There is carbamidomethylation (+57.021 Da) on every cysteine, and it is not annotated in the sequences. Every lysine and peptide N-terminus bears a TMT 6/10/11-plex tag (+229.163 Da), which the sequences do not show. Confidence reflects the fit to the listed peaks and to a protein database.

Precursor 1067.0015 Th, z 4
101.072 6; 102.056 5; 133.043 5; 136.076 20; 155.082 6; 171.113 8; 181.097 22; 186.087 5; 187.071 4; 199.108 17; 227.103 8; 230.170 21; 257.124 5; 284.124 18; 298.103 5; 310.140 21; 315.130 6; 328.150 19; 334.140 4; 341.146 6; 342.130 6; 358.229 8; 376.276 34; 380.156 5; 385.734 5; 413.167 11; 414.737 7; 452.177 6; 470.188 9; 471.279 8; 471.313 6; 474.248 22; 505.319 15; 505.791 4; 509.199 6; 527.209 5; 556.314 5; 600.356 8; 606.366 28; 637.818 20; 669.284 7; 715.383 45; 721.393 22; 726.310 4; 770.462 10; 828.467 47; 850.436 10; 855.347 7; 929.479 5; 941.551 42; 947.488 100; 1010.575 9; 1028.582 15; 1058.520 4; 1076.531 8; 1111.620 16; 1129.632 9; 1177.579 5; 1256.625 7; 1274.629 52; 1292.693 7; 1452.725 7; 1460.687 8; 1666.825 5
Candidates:
1) QLEDILSTYCVDNNQGGPGEEGAQGEPTEPEDTEK: near certain
Mods: only the fixed ones
Elemental formula: C172[13C]8H280N44[15N]2O71S
Error: +2.9 ppm
Cleavages seen: 21 of 34
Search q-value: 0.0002
Precursor neutral mass: 4263.977 Da
Order taken from the database: V11-D12, N13-Q24, G25-E26
Explained peaks: {"immonium Q": 101.072, "immonium E": 102.056, "immonium C(cam)": 133.043, "immonium Y": 136.076, "internal GP": 155.082, "internal PT-CO": 171.113, "internal PT-H2O": 181.097, "internal QG": 186.087, "internal GE": 187.071, "internal PT": 199.108, "internal EP": 227.103, "whole tag": 230.170, "internal GAQ": 257.124, "internal PGE": 284.124, "internal EPT-H2O": 310.140, "internal QGE": 315.130, "internal EPT": 328.150, "internal GPGE": 341.146, "internal PED": 342.130, "b1": 358.229, "y1": 376.276, "internal PGEE": 413.167, "internal PGEEG": 470.188, "b2": 471.313, "y6²⁺": 474.248, "y2": 505.319, "b3": 600.356, "y3": 606.366, "y9²⁺": 637.818, "b4": 715.383, "y4": 721.393, "b5": 828.467, "y5": 850.436, "y6-H2O": 929.479, "b6": 941.551, "y6": 947.488, "b7-H2O": 1010.575, "b7": 1028.582, "y7-H2O": 1058.520, "y7": 1076.531, "b8-H2O": 1111.620, "b8": 1129.632, "y8": 1177.579, "y9-H2O": 1256.625, "y9": 1274.629, "b9": 1292.693, "b10": 1452.725, "y11": 1460.687, "b12": 1666.825}

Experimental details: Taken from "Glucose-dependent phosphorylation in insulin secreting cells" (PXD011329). The sample comes from Rattus norvegicus. Sample conditions: strain: INS-1E; material: cell lysate; medium: Krebs-Ringer bicarbonate HEPES buffer; extract: TiO2 phosphopeptide-enriched; multiplexed conditions: high glucose 16.7 mM and low glucose 2.5 mM at 5, 30 and 60 min. Proteins were cut into peptides with trypsin. For these measurements the instrument was LTQ Orbitrap Elite.